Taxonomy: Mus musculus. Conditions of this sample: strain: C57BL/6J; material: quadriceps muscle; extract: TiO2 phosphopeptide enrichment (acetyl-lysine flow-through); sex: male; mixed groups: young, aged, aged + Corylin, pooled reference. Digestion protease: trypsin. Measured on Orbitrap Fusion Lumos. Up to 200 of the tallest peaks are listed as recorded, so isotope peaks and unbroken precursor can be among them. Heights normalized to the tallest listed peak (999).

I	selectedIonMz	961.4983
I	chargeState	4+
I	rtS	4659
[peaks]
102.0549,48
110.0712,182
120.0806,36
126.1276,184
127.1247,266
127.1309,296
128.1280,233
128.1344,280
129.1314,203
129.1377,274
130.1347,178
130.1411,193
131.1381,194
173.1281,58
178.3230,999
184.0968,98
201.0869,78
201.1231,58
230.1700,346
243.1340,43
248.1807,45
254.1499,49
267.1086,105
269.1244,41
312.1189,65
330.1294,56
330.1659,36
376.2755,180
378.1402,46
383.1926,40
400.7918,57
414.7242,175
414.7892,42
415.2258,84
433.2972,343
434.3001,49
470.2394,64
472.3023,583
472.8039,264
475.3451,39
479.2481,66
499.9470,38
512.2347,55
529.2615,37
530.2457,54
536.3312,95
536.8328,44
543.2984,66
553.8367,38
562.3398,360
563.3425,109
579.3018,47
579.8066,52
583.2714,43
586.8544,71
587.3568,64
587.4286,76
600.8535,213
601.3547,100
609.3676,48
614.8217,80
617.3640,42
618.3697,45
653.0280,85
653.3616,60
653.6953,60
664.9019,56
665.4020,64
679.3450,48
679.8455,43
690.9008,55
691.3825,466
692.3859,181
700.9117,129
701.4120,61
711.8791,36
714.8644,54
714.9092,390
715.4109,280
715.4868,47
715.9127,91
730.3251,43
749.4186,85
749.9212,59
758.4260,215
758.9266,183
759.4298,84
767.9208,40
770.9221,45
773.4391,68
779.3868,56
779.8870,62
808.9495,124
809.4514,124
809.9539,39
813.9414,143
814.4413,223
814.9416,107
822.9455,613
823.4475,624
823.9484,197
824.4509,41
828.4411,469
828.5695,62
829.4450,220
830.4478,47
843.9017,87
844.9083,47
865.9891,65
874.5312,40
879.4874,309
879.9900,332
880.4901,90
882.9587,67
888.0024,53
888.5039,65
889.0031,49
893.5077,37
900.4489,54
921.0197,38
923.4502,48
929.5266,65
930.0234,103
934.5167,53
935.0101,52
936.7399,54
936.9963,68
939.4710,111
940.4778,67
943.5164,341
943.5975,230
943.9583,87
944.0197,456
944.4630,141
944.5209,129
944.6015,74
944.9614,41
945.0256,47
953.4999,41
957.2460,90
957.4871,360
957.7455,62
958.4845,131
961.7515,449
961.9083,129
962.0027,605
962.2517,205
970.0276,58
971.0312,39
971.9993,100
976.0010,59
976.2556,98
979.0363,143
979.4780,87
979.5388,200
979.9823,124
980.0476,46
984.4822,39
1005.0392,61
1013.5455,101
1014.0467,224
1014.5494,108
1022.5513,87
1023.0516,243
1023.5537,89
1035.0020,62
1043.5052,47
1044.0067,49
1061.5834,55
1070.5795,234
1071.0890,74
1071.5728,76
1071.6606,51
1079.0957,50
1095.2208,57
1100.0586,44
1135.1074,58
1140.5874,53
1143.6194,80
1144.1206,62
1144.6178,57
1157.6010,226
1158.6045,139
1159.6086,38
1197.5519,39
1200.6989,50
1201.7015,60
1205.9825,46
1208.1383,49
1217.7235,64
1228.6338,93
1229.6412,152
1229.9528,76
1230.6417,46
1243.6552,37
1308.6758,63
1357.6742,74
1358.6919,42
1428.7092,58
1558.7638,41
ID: [+229.1629]-K[+229.1629]QIDQEK[+100.0160]SELQASLEEAEASLEHEEGK[+229.1629], highly likely, 90%
Calculated monoisotopic mass: 3841.9678 Da; Matched intensity: 71%; Bonds covered: 25 of 26; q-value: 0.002; Species: Mus musculus; Order not shown by the fragments: S20-L21
Ions assigned: 102.0549 = imm(E), 110.0712 = imm(H), 126.1276 = reporter ion, 127.1247 = reporter ion, 127.1309 = reporter ion, 128.1280 = reporter ion, 128.1344 = reporter ion, 129.1314 = reporter ion, 129.1377 = reporter ion, 130.1347 = reporter ion, 130.1411 = reporter ion, 131.1381 = reporter ion, 173.1281 = SL-CO internal, 201.0869 = EA internal, 201.1231 = SL internal, 230.1700 = intact tag, 243.1340 = EL internal, 267.1086 = EH internal, 312.1189 = EEA-H2O internal, 330.1294 = EEA internal, 330.1659 = SEL internal, 376.2755 = y1, 414.7242 = y5^2, 414.7892 = b3^2, 415.2258 = y5^2 iso1, 433.2972 = y2, 434.3001 = y2 iso1, 470.2394 = y6-H2O^2, 472.3023 = b4^2, 472.8039 = b4^2 iso1, 479.2481 = y6^2, 536.3312 = b5^2, 536.8328 = b5^2 iso1, 562.3398 = y3, 563.3425 = y3 iso1, 579.3018 = y8^2, 579.8066 = y8^2 iso1, 587.4286 = b1, 600.8535 = b6^2, 601.3547 = b6^2 iso1, 614.8217 = y9^2, 653.0280 = b12^3, 653.3616 = b12^3 iso1, 653.6953 = b12^3 iso2, 679.3450 = y10^2, 679.8455 = y10^2 iso1, 691.3825 = y4, 692.3859 = y4 iso1, 714.8644 = y11^2, 714.9092 = b7^2, 715.4109 = b7^2 iso1, 715.4868 = b2, 715.9127 = b7^2 iso2, 749.4186 = b8-H2O^2, 749.9212 = b8-H2O^2 iso1, 758.4260 = b8^2, 758.9266 = b8^2 iso1, 759.4298 = b8^2 iso2, 779.3868 = y12^2, 779.8870 = y12^2 iso1, 813.9414 = b9-H2O^2, 814.4413 = b9-H2O^2 iso1, 814.9416 = b9-H2O^2 iso2, 822.9455 = b9^2, 823.4475 = b9^2 iso1, 823.9484 = b9^2 iso2, 824.4509 = b9^2 iso3, 828.4411 = y5, 828.5695 = b3, 829.4450 = y5 iso1, 830.4478 = y5 iso2, 843.9017 = y13^2, 879.4874 = b10^2, 879.9900 = b10^2 iso1, 880.4901 = b10^2 iso2, 900.4489 = y14^2, 934.5167 = b11-H2O^2, 935.0101 = b11-H2O^2 iso1, 939.4710 = y6-H2O, 940.4778 = y6-H2O iso1, 943.5164 = b11^2, 943.5975 = b4, 943.9583 = y15^2, 944.0197 = b11^2 iso1, 944.4630 = y15^2 iso1, 944.5209 = b11^2 iso2, 944.9614 = y15^2 iso2, 945.0256 = b11^2 iso3, 957.2460 = precursor-NH3^4, 957.4871 = y6, 958.4845 = y6 iso1, 970.0276 = b12-H2O^2, 979.0363 = b12^2, 979.4780 = y16^2, 979.5388 = b12^2 iso1, 979.9823 = y16^2 iso1, 980.0476 = b12^2 iso2, 1013.5455 = b13-H2O^2, 1014.0467 = b13-NH3^2, 1014.5494 = b13-NH3^2 iso1, 1022.5513 = b13^2, 1035.0020 = y17-NH3^2, 1043.5052 = y17^2, 1044.0067 = y17^2 iso1, 1071.6606 = b5, 1079.0957 = b14^2, 1100.0586 = y18^2, 1135.1074 = b15-NH3^2, 1143.6194 = b15^2, 1144.1206 = b15^2 iso1, 1144.6178 = b15^2 iso2, 1157.6010 = y8, 1158.6045 = y8 iso1, 1159.6086 = y8 iso2, 1200.6989 = b6, 1201.7015 = b6 iso1, 1208.1383 = b16^2, 1228.6338 = y9, 1243.6552 = b17^2, 1357.6742 = y10, 1428.7092 = y11